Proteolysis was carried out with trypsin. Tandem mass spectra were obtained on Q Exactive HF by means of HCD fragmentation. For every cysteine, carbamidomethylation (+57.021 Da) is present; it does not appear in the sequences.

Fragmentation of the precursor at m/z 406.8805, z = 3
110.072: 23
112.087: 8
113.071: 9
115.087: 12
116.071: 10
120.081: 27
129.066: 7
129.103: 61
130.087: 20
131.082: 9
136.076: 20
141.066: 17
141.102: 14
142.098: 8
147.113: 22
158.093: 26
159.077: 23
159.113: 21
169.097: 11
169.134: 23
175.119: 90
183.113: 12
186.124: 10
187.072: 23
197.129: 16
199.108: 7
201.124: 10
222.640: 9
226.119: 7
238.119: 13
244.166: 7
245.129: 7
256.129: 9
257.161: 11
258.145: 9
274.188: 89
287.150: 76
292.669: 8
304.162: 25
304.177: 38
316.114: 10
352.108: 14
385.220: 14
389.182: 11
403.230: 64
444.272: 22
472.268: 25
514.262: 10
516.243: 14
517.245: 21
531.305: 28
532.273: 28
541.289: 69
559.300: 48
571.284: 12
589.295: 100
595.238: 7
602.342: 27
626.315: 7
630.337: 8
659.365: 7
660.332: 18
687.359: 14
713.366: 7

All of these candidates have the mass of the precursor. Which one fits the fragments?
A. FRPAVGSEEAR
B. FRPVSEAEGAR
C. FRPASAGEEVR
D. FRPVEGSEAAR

The answer is FRPASAGEEVR, option C.

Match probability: 0.99
Ion assignments:
* 175.119 = y1 +R
* 274.188 = y2 +V
* 403.230 = y3 +E
* 532.273 = y4 +E
* 589.295 = y5 +G
* 660.332 = y6 +A
* 304.177 = b2 +FR
* 472.268 = b4 +PA
* 559.300 = b5 +S
* 630.337 = b6 +A
* 687.359 = b7 +G
* 158.093 = y1-NH3
* 257.161 = y2-NH3
* 385.220 = y3-H2O
* 514.262 = y4-H2O
* 571.284 = y5-H2O
* 287.150 = b2-NH3
* 541.289 = b5-H2O
* 444.272 = a4
* 531.305 = a5
* 602.342 = a6
* 659.365 = a7
* 129.066 = AG internal
* 131.082 = AS-CO internal
* 141.066 = AS-H2O internal
* 141.102 = PA-CO internal
* 159.077 = AS internal
* 169.097 = PA internal
* 187.072 = GE internal
* 238.119 = PAS-H2O internal
* 256.129 = PAS internal
* 316.114 = GEE internal
* 112.087 = immonium R-NH3
* 120.081 = immonium F